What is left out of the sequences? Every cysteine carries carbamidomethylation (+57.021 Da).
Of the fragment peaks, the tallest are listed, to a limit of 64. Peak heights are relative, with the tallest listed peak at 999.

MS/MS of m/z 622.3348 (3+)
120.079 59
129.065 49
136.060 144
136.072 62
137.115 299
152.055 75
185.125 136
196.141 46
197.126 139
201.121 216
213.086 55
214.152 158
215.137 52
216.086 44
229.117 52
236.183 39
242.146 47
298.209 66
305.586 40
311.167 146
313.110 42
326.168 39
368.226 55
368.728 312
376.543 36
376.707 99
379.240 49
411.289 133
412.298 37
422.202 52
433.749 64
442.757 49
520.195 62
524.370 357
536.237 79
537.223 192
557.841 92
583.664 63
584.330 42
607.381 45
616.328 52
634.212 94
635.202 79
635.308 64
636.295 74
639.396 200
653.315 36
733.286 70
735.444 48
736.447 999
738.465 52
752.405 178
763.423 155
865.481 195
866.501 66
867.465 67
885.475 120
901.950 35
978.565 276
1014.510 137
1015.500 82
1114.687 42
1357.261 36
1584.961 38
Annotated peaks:
- y1 +R(+10.01), 185.125
- y2 +L, 298.209
- y3 +L, 411.289
- y4 +I, 524.370
- y5 +D, 639.396
- y6 +P, 736.447
- y6++, 368.728
- y7 +E, 865.481
- y8 +L, 978.565
- y9 +K(+8.01), 1114.687
- y9++, 557.841
- y10++ +V, 607.381
- b2 +QI, 242.146
- y13-H3PO4++, 763.423
- b3-H3PO4, 311.167
- b5-H2O, 634.212
- b5-NH3, 635.202
- b6-H3PO4, 653.315
- b6-H2O, 733.286
- a2, 214.152
- p-H2O+++, 616.328
- internal DI-CO, 201.121
- internal PD, 213.086
- internal DI, 229.117
- internal VK(+8.01), 236.183
- internal PDI, 326.168
- internal K(+8.01)LE, 379.240
- y3 isotope, 412.298
Candidate sequences:
* QIS(+79.97)QDVK(+8.01)LEPDILLR(+10.01): almost certain
Modified residues: phosphorylation on S3, a heavy SILAC label on K7 and a heavy SILAC label on R15
Chemical formula: C66[13C]12H136N15[15N]6O28P
Precursor error: -0.0 ppm
Matched intensity: 60%
Backbone bonds with an ion: 11 of 14
Protein: AMP deaminase 2 (AMPD2, Q01433)
Residues: 112-126
Order taken from the database: Q1-I2, S3-D5

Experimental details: Taxonomy: Homo sapiens. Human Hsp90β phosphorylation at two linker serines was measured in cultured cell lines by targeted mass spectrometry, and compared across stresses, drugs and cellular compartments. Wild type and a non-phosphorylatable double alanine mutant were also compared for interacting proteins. For these measurements the instrument was Orbitrap Fusion.